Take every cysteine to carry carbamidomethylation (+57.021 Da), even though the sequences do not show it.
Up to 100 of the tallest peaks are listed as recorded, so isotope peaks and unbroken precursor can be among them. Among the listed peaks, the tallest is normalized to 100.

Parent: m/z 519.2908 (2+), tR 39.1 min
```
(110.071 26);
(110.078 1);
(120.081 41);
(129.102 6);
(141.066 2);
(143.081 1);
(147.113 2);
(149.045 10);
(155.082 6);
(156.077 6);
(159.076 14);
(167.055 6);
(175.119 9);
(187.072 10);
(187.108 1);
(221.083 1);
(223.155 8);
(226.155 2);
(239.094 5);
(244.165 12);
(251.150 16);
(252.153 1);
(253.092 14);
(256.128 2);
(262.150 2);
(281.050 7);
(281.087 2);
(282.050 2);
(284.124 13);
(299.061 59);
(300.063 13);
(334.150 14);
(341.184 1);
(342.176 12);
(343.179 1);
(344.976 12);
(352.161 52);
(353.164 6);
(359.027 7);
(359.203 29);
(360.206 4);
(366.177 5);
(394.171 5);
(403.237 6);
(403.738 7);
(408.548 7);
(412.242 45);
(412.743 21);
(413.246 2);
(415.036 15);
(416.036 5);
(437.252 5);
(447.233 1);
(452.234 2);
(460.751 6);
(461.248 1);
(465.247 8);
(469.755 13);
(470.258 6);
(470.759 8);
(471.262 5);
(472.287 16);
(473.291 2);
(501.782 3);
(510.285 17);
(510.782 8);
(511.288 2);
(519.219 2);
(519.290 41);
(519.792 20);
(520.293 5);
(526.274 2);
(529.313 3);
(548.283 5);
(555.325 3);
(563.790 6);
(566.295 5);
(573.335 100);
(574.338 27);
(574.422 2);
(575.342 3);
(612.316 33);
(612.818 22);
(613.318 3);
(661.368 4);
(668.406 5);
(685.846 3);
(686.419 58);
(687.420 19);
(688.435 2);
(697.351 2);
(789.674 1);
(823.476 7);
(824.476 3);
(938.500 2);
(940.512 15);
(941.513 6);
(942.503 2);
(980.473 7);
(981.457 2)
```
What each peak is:
175.12: y1
262.15: y2
359.20: y3
472.29: y4
573.34: y5
686.42: y6
823.48: y7
412.24: y7++
938.50: y8
469.76: y8++
352.16: b3
465.25: b4
566.30: b5
342.18: y3-NH3
555.33: y5-H2O
668.41: y6-H2O
403.24: y7-H2O++
460.75: y8-H2O++
334.15: b3-H2O
447.23: b4-H2O
548.28: b5-H2O
661.37: b6-H2O
187.11: a2
437.25: a4
510.29: prec-H2O++
519.29: prec++
223.16: internal HL-CO
251.15: internal HL
253.09: internal DH
366.18: internal DHL
110.07: immonium H
252.15: internal HL M+1
343.18: y3-NH3 M+1
353.16: b3 M+1
360.21: y3 M+1
412.74: y7++ M+1
413.25: y7++ M+2
461.25: y8-H2O++ M+1
470.26: y8++ M+1
473.29: y4 M+1
519.79: prec++ M+1
520.29: prec++ M+2
574.34: y5 M+1
575.34: y5 M+2
687.42: y6 M+1
824.48: y7 M+1
Sequence: VDHLTIPSR
Conf.: 0.99
PTMs: none
Calculated mass: 1036.5665 Da
Mass error: +0.5 ppm
Intensity explained: 61%
Taxon: Homo sapiens
Measured neutral mass: 1036.567 Da
Order taken from the database: none

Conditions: Organism(s): Homo sapiens. Fragmentation: HCD.